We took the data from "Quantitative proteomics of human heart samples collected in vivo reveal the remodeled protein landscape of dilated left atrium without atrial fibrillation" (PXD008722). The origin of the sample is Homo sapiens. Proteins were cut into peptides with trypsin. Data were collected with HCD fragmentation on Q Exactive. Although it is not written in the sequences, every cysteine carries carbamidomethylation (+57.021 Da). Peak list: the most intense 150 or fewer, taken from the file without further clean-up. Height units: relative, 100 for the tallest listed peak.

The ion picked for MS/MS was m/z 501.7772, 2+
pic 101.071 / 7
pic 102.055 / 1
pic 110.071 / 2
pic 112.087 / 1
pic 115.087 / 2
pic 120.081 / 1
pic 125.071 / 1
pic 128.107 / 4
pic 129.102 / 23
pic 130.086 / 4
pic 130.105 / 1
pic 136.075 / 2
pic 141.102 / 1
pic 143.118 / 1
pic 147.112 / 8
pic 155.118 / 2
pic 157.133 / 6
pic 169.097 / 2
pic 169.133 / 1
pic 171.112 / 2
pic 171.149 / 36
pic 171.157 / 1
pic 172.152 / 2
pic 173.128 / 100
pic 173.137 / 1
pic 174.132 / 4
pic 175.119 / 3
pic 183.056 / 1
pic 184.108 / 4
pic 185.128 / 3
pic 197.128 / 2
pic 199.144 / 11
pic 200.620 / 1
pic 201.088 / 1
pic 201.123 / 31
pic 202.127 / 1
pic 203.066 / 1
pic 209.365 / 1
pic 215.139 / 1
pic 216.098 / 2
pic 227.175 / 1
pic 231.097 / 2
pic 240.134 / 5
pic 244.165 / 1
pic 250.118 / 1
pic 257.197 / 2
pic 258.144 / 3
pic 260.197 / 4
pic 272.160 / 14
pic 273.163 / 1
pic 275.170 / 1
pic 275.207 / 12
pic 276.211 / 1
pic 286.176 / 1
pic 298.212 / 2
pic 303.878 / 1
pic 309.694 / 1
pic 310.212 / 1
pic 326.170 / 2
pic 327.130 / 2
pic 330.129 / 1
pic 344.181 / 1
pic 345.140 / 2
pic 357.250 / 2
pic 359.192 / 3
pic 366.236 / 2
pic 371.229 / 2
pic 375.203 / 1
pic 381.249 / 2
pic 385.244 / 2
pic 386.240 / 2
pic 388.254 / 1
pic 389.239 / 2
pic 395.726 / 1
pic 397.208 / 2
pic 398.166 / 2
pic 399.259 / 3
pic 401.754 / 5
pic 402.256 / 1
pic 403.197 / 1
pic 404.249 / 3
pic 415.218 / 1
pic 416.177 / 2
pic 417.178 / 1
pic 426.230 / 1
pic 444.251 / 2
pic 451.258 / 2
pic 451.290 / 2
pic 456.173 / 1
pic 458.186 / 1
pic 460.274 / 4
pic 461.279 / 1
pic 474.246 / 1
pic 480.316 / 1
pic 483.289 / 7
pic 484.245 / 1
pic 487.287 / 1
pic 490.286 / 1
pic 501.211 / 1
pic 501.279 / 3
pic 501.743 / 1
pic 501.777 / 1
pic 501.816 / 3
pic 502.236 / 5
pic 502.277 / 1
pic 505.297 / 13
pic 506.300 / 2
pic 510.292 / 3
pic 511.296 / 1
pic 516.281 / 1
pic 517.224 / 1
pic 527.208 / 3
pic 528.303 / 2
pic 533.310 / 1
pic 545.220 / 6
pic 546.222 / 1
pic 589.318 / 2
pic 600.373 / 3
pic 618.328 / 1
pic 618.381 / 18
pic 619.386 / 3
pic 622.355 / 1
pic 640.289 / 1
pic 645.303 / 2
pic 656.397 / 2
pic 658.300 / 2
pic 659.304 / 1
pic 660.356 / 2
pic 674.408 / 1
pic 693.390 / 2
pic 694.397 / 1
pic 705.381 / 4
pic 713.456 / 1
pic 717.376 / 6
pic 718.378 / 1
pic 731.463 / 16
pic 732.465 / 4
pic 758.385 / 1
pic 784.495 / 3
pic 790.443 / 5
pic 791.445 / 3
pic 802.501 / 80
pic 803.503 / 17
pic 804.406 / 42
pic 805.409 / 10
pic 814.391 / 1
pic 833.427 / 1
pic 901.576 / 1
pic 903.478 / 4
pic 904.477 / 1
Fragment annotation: 147.112 -> y1 +K; 260.197 -> y2 +L; 389.239 -> y3 +E; 460.274 -> y4 +A; 589.318 -> y5 +E; 660.356 -> y6 +A; 717.376 -> y7 +G; 359.192 -> y7++; 804.406 -> y8 +S; 903.478 -> y9 +V; 199.144 -> b2 +VV; 286.176 -> b3 +S; 129.102 -> y1-H2O; 130.086 -> y1-NH3; 371.229 -> y3-H2O; 171.149 -> a2; 501.777 -> parent++; 216.098 -> int(SGA); 330.129 -> int(EAE); 345.140 -> int(SGAE); 102.055 -> immonium E; 130.105 -> y1-H2O isotope; 172.152 -> a2 isotope; 461.279 -> y4 isotope; 502.277 -> parent++ isotope; 718.378 -> y7 isotope; 805.409 -> y8 isotope; 904.477 -> y9 isotope
Peptide call: VVSGAEAELK
Confidence: near certain
Modified residues: none | Formula: C43H75N11O16 | Mass error: +0.5 ppm | Protein match: Obscurin-like protein 1 (OBSL1, O75147) | Protein positions: 23-32 | Taxon: Homo sapiens | Neutral mass: 1001.540 Da
Probably mixed in: TVALLTEKK, charge 2, m/z 501.81; its peaks: 201.123 -> b2; 272.160 -> b3; 275.207 -> y2; 385.244 -> b4; 404.249 -> y3; 505.297 -> y4; 618.381 -> y5; 731.463 -> y6; 802.501 -> y7; 901.576 -> y8